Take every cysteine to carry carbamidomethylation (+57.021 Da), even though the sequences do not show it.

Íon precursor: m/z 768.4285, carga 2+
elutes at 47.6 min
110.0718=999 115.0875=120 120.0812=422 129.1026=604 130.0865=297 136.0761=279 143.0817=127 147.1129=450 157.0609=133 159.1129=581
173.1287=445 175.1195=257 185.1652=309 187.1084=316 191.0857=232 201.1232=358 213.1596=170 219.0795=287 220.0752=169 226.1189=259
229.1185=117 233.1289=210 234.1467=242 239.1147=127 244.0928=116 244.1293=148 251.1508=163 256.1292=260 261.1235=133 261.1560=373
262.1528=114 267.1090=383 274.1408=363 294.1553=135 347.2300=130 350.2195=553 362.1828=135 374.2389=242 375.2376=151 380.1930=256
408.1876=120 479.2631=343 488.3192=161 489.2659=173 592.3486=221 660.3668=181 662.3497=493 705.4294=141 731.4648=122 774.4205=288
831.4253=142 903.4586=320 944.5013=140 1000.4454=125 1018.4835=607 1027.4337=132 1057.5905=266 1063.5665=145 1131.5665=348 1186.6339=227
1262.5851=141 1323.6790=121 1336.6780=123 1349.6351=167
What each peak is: 110.0718 is Imm-H; 129.1026 is y1-H2O; 130.0865 is y1-NH3; 147.1129 is y1; 185.1652 is a2; 213.1596 is b2; 244.1293 is y2-NH3; 261.1560 is y2; 350.2195 is b3; 362.1828 is int. LHE-H2O; 374.2389 is y3; 380.1930 is int. LHE; 479.2631 is b4; 489.2659 is y4; 592.3486 is b5; 662.3497 is y11++; 705.4294 is b6; 831.4253 is y7; 944.5013 is y8; 1057.5905 is y9; 1186.6339 is y10; 1323.6790 is y11
Best candidate: VLHELLNEVDLNK
Chance of being right: 99%
Formula: C68H114N18O22 | Monoisotopic mass: 1534.8355 Da | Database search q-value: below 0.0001 | Precursor neutral mass: 1534.842 Da
Probably co-isolated: SVSMLDENGDILSR (2+), giving 175.1195 is y1; 187.1084 is b2; 262.1528 is y2; 274.1408 is b3; 375.2376 is y3; 488.3192 is y4; 660.3668 is y6; 903.4586 is y8; 1018.4835 is y9; 1131.5665 is y10; 1349.6351 is y12

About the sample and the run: Protease used: trypsin. Fragmentation mode: HCD.